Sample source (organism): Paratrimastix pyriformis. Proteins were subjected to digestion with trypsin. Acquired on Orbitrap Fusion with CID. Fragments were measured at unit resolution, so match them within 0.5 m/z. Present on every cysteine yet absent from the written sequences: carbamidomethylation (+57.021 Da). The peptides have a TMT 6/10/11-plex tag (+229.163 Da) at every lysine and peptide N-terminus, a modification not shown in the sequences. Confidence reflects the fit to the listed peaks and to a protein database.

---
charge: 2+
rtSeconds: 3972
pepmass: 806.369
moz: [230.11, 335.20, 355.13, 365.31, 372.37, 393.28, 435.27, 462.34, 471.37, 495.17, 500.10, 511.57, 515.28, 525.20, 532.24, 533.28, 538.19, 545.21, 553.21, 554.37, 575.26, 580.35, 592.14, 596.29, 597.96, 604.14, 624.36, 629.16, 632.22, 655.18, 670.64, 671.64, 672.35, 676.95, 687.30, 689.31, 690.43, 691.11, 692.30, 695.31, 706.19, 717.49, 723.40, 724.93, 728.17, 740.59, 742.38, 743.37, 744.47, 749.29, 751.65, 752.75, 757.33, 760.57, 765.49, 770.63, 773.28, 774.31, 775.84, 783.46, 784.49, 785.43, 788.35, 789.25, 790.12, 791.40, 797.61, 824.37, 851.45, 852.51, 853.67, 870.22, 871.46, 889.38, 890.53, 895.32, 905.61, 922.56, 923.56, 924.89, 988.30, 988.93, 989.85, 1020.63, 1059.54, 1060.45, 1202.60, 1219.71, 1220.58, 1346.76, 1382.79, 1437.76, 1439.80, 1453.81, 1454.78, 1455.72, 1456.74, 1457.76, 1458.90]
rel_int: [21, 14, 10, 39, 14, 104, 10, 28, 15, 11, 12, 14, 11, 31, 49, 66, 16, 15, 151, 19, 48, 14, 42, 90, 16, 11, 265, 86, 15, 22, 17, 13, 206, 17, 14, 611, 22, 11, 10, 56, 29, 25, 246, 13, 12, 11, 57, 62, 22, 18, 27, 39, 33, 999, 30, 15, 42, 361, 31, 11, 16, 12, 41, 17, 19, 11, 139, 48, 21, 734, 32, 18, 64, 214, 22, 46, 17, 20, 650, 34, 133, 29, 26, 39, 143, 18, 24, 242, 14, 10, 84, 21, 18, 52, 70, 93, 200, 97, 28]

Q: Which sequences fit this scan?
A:
1) YCAVEAPPCCR (0.99)

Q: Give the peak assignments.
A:
* 335.20 = y2
* 365.31 = a1
* 393.28 = b1
* 553.21 = b2
* 554.37 = b2 iso1
* 575.26 = y4-17
* 592.14 = y4
* 596.29 = a3
* 624.36 = b3
* 672.35 = y5-17
* 689.31 = y5
* 690.43 = y5 iso1
* 723.40 = b4
* 742.38 = y6-18
* 743.37 = y6-17
* 744.47 = y6-17 iso1
* 760.57 = y6
* 797.61 = prec-18^2+
* 824.37 = a5
* 852.51 = b5
* 853.67 = b5 iso1
* 871.46 = y7-18
* 889.38 = y7
* 890.53 = y7 iso1
* 923.56 = b6
* 988.30 = y8
* 1020.63 = b7
* 1059.54 = y9
* 1060.45 = y9 iso1
* 1202.60 = y10-17
* 1219.71 = y10
* 1220.58 = y10 iso1
* 1437.76 = b10

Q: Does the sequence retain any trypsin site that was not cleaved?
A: The peptide contains none.

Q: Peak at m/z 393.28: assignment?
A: m/z 393.28 = b1; the first residue (Y), charge 1+.